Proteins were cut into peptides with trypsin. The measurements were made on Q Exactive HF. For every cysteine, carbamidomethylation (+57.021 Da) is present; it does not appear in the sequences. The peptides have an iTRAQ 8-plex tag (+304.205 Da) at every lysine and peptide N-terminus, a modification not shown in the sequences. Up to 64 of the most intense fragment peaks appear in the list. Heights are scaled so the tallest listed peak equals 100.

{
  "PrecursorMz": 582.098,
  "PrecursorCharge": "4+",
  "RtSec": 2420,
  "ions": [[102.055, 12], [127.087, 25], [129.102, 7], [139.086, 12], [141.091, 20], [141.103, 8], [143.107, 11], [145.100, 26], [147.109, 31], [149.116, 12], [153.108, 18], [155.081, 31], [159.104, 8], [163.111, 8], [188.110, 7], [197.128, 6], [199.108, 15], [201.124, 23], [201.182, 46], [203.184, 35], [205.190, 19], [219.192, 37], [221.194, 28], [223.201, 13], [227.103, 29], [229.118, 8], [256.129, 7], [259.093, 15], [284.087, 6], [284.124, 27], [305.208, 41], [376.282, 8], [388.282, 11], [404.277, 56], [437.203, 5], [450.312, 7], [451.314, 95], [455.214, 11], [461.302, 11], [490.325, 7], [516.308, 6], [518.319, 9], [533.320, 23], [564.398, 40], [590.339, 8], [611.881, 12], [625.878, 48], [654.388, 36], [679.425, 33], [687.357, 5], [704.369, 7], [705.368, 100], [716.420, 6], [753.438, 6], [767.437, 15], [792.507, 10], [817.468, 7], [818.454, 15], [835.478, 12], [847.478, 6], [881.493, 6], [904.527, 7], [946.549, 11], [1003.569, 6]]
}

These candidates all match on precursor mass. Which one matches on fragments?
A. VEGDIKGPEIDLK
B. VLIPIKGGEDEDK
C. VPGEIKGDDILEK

A (VEGDIKGPEIDLK). The number of matched b and y ions is 13 for A, 2 for B and 2 for C.

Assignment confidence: 0.99
Peak labels:
102.06: E immonium
127.09: int(GP-28)
155.08: int(GP)
199.11: int(PE-28)
201.12: int(DI-28)
227.10: int(PE)
229.12: int(DI)
284.12: int(GPE)
305.21: cleaved tag
376.28: a1
404.28: b1
451.31: y1
455.21: int(PEID)
490.33: int(KG)
533.32: b2
564.40: y2
590.34: b3
625.88: b6^2
654.39: b7^2
679.43: y3
687.36: b4-18
705.37: b4
716.42: int(KGPE)
767.44: b9^2
792.51: y4
818.45: b5
881.49: b11^2
904.53: y5-17